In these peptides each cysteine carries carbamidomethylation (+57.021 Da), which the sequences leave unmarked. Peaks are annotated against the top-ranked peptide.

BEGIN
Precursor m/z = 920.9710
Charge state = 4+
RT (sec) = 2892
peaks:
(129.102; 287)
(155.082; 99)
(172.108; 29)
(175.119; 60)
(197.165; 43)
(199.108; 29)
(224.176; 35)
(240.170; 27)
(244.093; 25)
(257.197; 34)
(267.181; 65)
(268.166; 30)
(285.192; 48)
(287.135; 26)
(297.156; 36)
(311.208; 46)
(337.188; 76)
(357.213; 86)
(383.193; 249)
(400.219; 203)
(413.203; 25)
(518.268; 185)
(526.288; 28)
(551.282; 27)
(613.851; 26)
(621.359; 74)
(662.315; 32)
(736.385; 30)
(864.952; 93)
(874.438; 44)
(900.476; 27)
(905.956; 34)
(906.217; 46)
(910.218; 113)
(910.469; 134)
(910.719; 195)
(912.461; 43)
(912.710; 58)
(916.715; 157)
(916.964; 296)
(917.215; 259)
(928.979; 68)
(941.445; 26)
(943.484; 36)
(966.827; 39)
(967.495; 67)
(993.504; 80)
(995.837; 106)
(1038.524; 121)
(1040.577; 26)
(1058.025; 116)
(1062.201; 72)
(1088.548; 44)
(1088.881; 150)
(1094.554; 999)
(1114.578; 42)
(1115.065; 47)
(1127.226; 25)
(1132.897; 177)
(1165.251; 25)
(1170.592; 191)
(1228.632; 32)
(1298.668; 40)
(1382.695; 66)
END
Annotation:
m/z 172.108: b1
m/z 175.119: y1
m/z 244.093: internal EN
m/z 257.197: a2
m/z 267.181: b2-H2O
m/z 268.166: b2-NH3
m/z 285.192: b2
m/z 287.135: internal AQS
m/z 297.156: internal PAQ
m/z 383.193: b3-NH3
m/z 400.219: b3
m/z 518.268: y4
m/z 551.282: b5-NH3
m/z 662.315: b12-NH3(2+)
m/z 736.385: y12(2+)
m/z 864.952: y15(2+)
m/z 874.438: y7
m/z 916.715: p-NH3(4+)
m/z 916.964: p-NH3(4+)+i
m/z 917.215: p-NH3(4+)+2i
m/z 928.979: y16(2+)
m/z 966.827: y25(3+)
m/z 993.504: y17(2+)
m/z 995.837: y26(3+)
m/z 1038.524: y27(3+)
m/z 1058.025: y18(2+)
m/z 1062.201: y28(3+)
m/z 1094.554: y29(3+)
m/z 1114.578: y19(2+)
m/z 1132.897: y30(3+)
m/z 1170.592: y31(3+)
Proposed sequence: [Carbamyl]-KLDPAQSASRENLLEEQGSIALRQEQIDNQTR [confident, 99%]
Modifications: carbamylation on the N-terminus | Formula: C151H254N50O57 | Calculated monoisotopic mass: 3679.8514 Da | Precursor mass error: +1.0 ppm | Explained intensity: 65% | Bonds covered: 16 of 31 | Protein: Spectrin alpha chain, non-erythrocytic 1 (SPTAN1, Q13813)

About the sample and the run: This one is from Homo sapiens. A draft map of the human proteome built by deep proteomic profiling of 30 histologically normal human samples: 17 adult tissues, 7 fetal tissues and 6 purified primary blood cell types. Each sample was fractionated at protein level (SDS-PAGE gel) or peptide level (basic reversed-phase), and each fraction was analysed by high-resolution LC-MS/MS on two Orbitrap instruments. Sample conditions: clinical group: histologically normal; time: adult; material: natural killer cells; extract: basic reversed-phase peptide fractionation; method: basic reversed-phase fractionation, LTQ Orbitrap Elite; fraction: 26. Digestion protease: trypsin. Method used for fragmentation: HCD.